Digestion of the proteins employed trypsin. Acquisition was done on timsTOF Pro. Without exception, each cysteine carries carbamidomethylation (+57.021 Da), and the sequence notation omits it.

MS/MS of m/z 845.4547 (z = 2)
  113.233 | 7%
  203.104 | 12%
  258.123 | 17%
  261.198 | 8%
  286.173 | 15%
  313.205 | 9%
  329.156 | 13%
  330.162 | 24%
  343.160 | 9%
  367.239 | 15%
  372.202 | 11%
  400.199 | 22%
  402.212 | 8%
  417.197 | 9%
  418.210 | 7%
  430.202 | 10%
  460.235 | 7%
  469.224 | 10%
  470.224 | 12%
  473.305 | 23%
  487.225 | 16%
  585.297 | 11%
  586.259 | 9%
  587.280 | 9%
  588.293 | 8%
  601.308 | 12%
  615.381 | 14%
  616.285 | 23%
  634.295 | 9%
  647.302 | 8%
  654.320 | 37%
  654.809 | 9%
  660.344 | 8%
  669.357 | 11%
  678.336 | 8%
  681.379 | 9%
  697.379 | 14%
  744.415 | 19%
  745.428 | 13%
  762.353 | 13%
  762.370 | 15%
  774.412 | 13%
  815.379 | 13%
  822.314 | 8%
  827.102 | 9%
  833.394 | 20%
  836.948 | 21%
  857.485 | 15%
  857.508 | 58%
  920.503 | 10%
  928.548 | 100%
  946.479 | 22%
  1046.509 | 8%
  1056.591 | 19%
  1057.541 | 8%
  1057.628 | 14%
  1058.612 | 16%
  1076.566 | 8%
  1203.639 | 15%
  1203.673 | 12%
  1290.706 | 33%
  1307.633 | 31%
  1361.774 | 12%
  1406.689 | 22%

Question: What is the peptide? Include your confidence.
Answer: AAWASFQAIEAAGGVIK
Confidence in the match: 0.99

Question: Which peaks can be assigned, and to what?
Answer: 473.305 (y5) | 615.381 (y7) | 744.415 (y8) | 857.508 (y9) | 928.548 (y10) | 1056.591 (y11) | 1203.673 (y12) | 1290.706 (y13) | 681.379 (y14++) | 774.412 (y15++) | 329.156 (b3) | 400.199 (b4) | 487.225 (b5) | 634.295 (b6) | 762.353 (b7) | 833.394 (b8) | 946.479 (b9) | 469.224 (b5-H2O) | 616.285 (b6-H2O) | 815.379 (b8-H2O) | 372.202 (a4) | 836.948 (parent-NH3++) | 258.123 (int(AW))

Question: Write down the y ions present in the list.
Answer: y5, y7, y8, y9, y10, y11, y12, y13, y14 and y15.

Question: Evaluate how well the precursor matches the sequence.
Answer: By calculation the m/z is 845.4516, which means an error of +3.7 ppm.